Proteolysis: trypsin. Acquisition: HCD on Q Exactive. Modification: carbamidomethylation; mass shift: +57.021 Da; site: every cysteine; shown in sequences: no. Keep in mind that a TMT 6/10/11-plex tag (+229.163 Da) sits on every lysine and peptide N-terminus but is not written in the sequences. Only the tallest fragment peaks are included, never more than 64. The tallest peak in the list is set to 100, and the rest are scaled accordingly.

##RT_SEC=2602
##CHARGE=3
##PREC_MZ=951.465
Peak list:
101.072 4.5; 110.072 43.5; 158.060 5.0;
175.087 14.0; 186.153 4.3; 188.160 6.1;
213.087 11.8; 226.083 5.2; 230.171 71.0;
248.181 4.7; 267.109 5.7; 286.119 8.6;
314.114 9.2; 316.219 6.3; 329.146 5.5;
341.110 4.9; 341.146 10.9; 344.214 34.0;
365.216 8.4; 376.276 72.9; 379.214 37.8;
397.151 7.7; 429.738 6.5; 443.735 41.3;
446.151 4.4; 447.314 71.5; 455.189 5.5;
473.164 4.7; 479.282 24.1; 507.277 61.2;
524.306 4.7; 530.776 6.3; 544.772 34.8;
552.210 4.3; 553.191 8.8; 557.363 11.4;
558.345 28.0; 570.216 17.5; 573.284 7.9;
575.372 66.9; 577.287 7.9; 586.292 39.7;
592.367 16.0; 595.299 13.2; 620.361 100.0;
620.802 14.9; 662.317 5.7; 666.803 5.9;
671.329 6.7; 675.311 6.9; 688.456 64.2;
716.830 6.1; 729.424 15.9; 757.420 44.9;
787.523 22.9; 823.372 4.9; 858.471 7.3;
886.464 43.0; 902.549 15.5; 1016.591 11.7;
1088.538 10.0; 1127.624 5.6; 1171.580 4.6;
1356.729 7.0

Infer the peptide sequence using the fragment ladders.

The precursor sits at m/z 951.465 with charge 3+, so the neutral mass is 2851.373 Da.

Reading from the C-terminal end, the y series starts at water plus a proton (19.018):
y1 376.276: +357.258 = K(+229.16)
y2 447.314: +71.038 = A
y3 575.372: +128.058 = Q
y4 688.456: +113.084 = L/I
y5 787.523: +99.067 = V
y6 902.549: +115.026 = D
y7 1016.591: +114.042 = N
y 1356.729: +340.138 = a gap of unknown composition
Beyond the last y ion, up to the whole peptide (MH+): 1495.65 = a gap of unknown composition

b series, N-terminal residue first, counted from a proton (1.007):
b1 344.214: +343.207 = N with the terminal +229.16
b2 507.277: +163.063 = Y
b3 620.361: +113.084 = L/I
b4 757.420: +137.059 = H
b5 886.464: +129.044 = E
b 1088.538: +202.074 = a gap (could be A + M, or D + S, in either order)

The complement of y 1356.729 lies 408.12 from b 1088.538: a gap of unknown composition

That gives NYLHE[gap 202.074][gap 408.12][gap 340.138]NDVLQAK; these steps do not settle the rest. L stands for leucine or isoleucine, which have the same mass.

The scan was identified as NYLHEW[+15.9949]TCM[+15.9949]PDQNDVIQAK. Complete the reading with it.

Gap 202.074 -> W[+15.9949] (202.074)
Gap 408.12 -> TC[+57.0215]M[+15.9949] (408.114)
Gap 340.138 -> PDQ (340.138)
Whole peptide: calculated 2851.367 Da, measured 2851.373.

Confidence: probable
Fragment matches:
- 101.072: immonium Q
- 110.072: immonium H
- 213.087: internal PD
- 230.171: intact tag
- 267.109: internal HE
- 316.219: a1
- 329.146: internal NDV
- 341.146: internal PDQ
- 344.214: b1
- 376.276: y1
- 379.214: b4(2+)
- 443.735: b5(2+)
- 447.314: y2
- 455.189: internal PDQN
- 473.164: internal DQND
- 479.282: a2
- 507.277: b2
- 544.772: b6(2+)
- 557.363: y3-H2O
- 558.345: y3-NH3
- 570.216: internal PDQND
- 575.372: y3
- 586.292: b7-H2O(2+)
- 592.367: a3
- 595.299: b7(2+)
- 620.361: b3
- 666.803: b8-NH3(2+)
- 675.311: b8(2+)
- 688.456: y4
- 729.424: a4
- 757.420: b4
- 787.523: y5
- 858.471: a5
- 886.464: b5
- 902.549: y6
- 1016.591: y7
- 1088.538: b6
- 1127.624: y8-NH3
- 1171.580: b7-H2O
- 1356.729: y10